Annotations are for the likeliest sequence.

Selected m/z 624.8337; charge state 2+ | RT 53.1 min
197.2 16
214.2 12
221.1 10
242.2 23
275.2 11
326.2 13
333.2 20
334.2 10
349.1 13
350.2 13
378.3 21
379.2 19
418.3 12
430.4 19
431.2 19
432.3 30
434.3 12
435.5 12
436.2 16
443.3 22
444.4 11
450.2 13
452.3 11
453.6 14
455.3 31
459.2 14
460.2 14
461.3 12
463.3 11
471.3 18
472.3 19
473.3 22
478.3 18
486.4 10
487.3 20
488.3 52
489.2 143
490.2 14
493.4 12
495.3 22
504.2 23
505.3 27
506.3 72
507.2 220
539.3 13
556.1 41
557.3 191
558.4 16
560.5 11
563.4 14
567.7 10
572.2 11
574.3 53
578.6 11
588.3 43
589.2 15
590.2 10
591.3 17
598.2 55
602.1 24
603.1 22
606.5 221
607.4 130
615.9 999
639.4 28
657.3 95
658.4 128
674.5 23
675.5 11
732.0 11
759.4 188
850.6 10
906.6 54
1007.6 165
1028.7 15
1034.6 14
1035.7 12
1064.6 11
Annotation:
242.2,b2
443.3,y5-NH3
473.3,b4-NH3
495.3,y10-H2O^2
504.2,y10^2
557.3,y6
558.4,y6 iso1
574.3,b5-NH3
615.9,p-H2O^2
658.4,y7
674.5,b6-H2O
675.5,b6-H2O iso1
759.4,y8
906.6,y9
1007.6,y10
Sequence: QITFTTPANAGK - firm
Elemental formula: C55H89N15O18
Monoisotopic mass: 1247.6510 Da
Cleavages seen: 5 of 11
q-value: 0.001
Organism: Bacillus subtilis

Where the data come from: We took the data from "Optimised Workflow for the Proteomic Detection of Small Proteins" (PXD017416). organism=Bacillus subtilis subsp. subtilis str. 168. Sample details: strain: 168 trp+; material: cells; extract: trypsin digest; method: LTQ Orbitrap Elite, CID. The enzyme used for digestion was trypsin. The spectra were recorded with CID fragmentation. Fragment m/z values are accurate only to about 0.5.